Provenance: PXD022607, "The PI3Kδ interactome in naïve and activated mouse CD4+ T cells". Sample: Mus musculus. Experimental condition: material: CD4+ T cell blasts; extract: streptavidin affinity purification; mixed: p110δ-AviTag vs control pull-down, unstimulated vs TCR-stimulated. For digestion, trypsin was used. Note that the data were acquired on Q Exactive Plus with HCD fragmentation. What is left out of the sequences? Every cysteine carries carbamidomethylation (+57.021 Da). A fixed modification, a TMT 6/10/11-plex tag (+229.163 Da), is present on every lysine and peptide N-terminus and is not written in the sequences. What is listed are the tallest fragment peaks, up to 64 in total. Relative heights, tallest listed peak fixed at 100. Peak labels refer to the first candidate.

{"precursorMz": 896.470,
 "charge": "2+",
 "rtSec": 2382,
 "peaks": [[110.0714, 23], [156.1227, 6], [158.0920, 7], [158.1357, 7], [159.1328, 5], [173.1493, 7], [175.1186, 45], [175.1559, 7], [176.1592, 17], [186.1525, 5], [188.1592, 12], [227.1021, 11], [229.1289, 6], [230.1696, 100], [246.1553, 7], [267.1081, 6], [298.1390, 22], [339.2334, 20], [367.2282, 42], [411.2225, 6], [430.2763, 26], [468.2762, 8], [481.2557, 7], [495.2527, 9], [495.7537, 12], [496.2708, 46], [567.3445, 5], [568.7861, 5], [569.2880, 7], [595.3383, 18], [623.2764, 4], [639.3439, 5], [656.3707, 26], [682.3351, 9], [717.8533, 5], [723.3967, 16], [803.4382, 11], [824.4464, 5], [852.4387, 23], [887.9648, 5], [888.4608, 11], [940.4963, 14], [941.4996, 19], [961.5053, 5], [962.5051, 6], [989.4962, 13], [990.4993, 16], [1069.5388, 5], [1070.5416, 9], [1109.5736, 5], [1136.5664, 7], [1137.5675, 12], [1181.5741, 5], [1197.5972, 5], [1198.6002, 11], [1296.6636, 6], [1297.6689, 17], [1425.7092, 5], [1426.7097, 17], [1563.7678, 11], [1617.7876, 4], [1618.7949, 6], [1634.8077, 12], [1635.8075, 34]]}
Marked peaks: 110.0714 = immonium H, 158.0920 = y1-NH3, 175.1186 = y1, 227.1021 = PE internal, 229.1289 = y2-NH3, 230.1696 = intact tag, 246.1553 = y2, 267.1081 = EH internal, 298.1390 = PEA internal, 339.2334 = a1, 367.2282 = b1, 411.2225 = PEAL internal, 430.2763 = y4, 468.2762 = a2, 495.2527 = b6^2, 495.7537 = b6^2 iso1, 496.2708 = b2, 567.3445 = a3, 568.7861 = b7^2, 595.3383 = b3, 639.3439 = y6-NH3, 656.3707 = y6, 723.3967 = b4, 803.4382 = y7, 824.4464 = a5, 852.4387 = b5, 940.4963 = y8, 961.5053 = a6, 989.4962 = b6, 990.4993 = b6 iso1, 1069.5388 = y9, 1136.5664 = b7, 1197.5972 = y10, 1296.6636 = y11, 1425.7092 = y12
Shortlist: {"HEVQEHFPEALAR": "near certain"}
Calculated mass: 1790.9267 Da
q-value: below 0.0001
Stretches of unproven order: P8-E9, A10-L11